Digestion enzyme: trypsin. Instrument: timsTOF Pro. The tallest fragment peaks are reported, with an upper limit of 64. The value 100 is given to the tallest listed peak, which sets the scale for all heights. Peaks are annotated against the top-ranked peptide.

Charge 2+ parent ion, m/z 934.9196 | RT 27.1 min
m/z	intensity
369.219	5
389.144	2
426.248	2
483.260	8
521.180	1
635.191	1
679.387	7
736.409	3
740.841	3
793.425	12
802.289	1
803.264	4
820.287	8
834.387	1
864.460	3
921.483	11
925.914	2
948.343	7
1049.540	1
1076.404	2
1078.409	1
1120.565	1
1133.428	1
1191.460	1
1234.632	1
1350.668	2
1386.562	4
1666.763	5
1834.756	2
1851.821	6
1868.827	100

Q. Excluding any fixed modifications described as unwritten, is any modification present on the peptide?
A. No modifications to list.

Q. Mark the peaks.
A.
y_3 369.22
b_3 389.14
y_4 426.25
y_5 483.26
y_7 679.39
y_8 736.41
y_16(2+) 740.84
y_9 793.43
b_7-18 802.29
b_7-17 803.26
b_7 820.29
y_10 864.46
y_11 921.48
precursor-18(2+) 925.91
b_8 948.34
y_12 1049.54
b_10 1076.40
y_13 1120.57
b_11 1133.43
y_14 1234.63
b_14 1386.56
y_17 1666.76
precursor 1868.83

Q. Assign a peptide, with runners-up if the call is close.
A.
* DSWMDNAQGAGGPVGGPPR (confidence 99%)

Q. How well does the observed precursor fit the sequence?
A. Error in ppm: -1.3 (calculated m/z 934.9208).

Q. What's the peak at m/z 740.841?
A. m/z 740.841 corresponds to y_16(2+), i.e. the last 16 residues (MDNAQGAGGPVGGPPR), charge 2+.